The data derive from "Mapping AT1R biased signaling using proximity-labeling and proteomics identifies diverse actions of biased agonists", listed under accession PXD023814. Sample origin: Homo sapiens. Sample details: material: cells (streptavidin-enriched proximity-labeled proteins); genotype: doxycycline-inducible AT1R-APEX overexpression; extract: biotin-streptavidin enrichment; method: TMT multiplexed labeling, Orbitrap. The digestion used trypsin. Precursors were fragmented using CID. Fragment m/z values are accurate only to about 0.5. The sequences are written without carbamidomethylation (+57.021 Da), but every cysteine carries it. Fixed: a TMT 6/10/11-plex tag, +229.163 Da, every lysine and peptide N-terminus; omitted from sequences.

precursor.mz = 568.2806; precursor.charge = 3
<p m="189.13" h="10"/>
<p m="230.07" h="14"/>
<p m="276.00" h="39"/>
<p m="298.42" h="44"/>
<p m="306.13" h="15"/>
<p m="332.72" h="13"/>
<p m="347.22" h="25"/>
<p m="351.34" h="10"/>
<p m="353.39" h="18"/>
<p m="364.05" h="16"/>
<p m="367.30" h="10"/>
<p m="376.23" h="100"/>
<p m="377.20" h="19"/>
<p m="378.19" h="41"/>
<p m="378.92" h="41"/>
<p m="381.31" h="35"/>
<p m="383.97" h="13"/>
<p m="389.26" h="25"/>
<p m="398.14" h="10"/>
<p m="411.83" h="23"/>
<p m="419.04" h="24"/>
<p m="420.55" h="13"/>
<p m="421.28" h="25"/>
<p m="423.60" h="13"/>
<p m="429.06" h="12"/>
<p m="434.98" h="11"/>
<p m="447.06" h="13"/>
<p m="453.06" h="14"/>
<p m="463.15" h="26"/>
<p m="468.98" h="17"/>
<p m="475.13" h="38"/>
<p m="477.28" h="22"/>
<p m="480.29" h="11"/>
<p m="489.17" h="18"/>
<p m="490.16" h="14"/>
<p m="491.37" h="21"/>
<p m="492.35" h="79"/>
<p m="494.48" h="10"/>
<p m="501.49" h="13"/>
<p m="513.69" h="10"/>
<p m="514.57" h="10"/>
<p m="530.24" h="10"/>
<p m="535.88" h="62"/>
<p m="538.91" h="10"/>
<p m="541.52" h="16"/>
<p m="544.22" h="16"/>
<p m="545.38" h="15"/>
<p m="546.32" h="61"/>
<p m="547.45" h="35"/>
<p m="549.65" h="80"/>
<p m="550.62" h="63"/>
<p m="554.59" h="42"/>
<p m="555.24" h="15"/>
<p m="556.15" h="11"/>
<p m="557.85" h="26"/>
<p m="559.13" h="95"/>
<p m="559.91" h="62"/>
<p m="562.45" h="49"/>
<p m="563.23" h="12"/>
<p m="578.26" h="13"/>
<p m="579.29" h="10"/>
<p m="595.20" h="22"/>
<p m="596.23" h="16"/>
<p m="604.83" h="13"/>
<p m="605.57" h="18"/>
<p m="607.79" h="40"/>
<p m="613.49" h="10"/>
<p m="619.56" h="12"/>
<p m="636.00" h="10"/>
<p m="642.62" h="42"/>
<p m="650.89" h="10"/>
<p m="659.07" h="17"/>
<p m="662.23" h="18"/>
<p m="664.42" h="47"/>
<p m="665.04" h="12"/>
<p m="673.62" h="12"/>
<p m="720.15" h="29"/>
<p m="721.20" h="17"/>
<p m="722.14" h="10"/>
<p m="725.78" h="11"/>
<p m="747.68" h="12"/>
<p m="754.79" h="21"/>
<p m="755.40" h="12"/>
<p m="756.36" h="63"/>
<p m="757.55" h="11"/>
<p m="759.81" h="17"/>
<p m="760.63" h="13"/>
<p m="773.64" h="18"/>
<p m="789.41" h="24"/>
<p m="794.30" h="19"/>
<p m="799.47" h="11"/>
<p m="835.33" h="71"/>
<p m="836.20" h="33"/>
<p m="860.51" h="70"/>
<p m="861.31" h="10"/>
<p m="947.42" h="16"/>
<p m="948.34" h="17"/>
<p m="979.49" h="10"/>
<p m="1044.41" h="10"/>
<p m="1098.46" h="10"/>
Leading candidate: HLDCIDDWLMR
Est. probability: 0.99
Lower-ranked matches: none close
Calculated monoisotopic mass: 1701.8170 Da | Mass error: +1.7 ppm | Cleavages seen: 9 of 10 | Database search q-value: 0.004 | Protein's organism: Homo sapiens | Observed mass: 1701.820 Da | Peptide ends: one end was not made by the enzyme | Residues the ladder does not order: M10-R11
Annotated peaks:
y2	306.13
y6	835.33
y7	948.34
y7^2	475.13
y8^2	554.59
b1	367.30
b2	480.29
b3	595.20
b3^2	298.42
b4	755.40
b4^2	378.19
b5^2	434.98
b6^2	492.35
b7	1098.46
b7^2	549.65
b8^2	642.62
precursor-H2O^3	562.45
y6 iso1	836.20